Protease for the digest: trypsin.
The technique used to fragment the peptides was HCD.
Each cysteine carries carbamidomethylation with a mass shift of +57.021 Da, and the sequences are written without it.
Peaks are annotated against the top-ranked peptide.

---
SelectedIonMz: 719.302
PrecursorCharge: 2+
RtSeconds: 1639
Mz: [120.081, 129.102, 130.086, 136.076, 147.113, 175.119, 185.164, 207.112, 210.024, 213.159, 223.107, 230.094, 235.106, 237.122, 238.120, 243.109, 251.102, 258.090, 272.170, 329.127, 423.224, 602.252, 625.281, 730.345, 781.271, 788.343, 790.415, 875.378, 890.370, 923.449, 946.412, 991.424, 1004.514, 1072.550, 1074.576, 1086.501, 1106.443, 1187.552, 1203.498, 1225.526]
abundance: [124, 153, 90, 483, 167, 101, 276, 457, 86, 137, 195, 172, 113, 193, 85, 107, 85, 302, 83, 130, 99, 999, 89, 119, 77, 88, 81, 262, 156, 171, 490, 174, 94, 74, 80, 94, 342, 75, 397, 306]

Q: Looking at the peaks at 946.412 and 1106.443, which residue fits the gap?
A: The spacing of 160.031 matches cysteine (C) with carbamidomethylation, whose residue mass is 160.031.

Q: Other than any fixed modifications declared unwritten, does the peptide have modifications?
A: No, nothing to report.

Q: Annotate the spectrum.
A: y1 +K at 147.113, y3 +FE at 423.224, y5 +SD at 625.281, y6 +Y at 788.343, y7 +S at 875.378, y8 +A at 946.412, y9 +C at 1106.443, y10 +P at 1203.498, y10(2+) at 602.252, b2 +AY at 235.106, y1-H2O at 129.102, y1-NH3 at 130.086, a2 at 207.112, internal SY-CO at 223.107, internal PC-CO at 230.094, internal SY at 251.102, internal PC at 258.090, internal PCA at 329.127, imm F at 120.081, imm Y at 136.076

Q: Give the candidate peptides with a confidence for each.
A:
1. AYPCASYSDFEK	99%

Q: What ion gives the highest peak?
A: The peak at m/z 602.252 is assigned to y10(2+), which represents the last 10 residues (PCASYSDFEK), charge 2+.

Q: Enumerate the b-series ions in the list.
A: b2.